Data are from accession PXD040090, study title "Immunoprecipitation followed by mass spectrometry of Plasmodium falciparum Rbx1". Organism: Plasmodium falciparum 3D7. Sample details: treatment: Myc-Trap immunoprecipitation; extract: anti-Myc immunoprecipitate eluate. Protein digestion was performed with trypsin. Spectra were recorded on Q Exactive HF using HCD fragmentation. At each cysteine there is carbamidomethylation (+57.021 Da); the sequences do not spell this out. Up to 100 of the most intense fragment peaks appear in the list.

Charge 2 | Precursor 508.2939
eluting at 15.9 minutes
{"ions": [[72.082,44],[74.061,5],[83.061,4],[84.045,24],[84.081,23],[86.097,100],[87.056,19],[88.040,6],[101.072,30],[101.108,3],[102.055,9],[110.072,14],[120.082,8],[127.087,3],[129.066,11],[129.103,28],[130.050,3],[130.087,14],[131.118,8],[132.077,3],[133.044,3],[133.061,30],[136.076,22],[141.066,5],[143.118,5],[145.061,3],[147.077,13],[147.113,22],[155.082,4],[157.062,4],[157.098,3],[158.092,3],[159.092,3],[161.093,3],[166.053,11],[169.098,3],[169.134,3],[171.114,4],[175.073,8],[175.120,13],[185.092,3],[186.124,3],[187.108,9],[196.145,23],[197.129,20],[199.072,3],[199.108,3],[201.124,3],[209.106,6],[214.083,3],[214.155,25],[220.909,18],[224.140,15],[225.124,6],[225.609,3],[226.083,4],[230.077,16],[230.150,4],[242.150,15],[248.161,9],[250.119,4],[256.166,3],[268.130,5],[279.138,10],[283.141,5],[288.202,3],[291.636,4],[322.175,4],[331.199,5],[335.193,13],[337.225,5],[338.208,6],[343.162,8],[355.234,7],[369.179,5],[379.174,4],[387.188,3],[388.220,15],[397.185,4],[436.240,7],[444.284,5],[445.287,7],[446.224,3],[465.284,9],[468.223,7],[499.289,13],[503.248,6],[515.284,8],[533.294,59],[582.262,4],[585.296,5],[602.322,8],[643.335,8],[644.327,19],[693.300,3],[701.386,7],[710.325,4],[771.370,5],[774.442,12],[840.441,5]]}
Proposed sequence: QLLQPTSTK
ID confidence: 0.99
Calculated monoisotopic mass: 1014.5710 Da | Precursor mass error: +2.2 ppm | Bond coverage: 7 of 8 | Source protein: CCR4-NOT transcription complex subunit 1, putative (PF3D7_1103800, Q8IIW4) | Position in protein: 1165-1173 | Organism: Plasmodium falciparum | Precursor neutral mass: 1014.573 Da
Peak labels: 74.061 [imm(T)] | 84.045 [imm(Q-NH3)] | 84.081 [imm(K-NH3)] | 86.097 [imm(L/I)] | 101.072 [a1] | 101.108 [imm(K)] | 129.103 [y1-H2O] | 130.087 [y1-NH3] | 147.113 [y1] | 214.155 [a2] | 224.140 [b2-H2O] | 225.124 [b2-NH3] | 230.150 [y2-H2O] | 242.150 [b2] | 248.161 [y2] | 322.175 [y6-H2O++] | 335.193 [y3] | 337.225 [b3-H2O] | 338.208 [b3-NH3] | 355.234 [b3] | 387.188 [internal-PTST] | 436.240 [y4] | 465.284 [b4-H2O] | 499.289 [precursor-H2O++] | 515.284 [y5-H2O] | 533.294 [y5] | 644.327 [y6-NH3] | 774.442 [y7]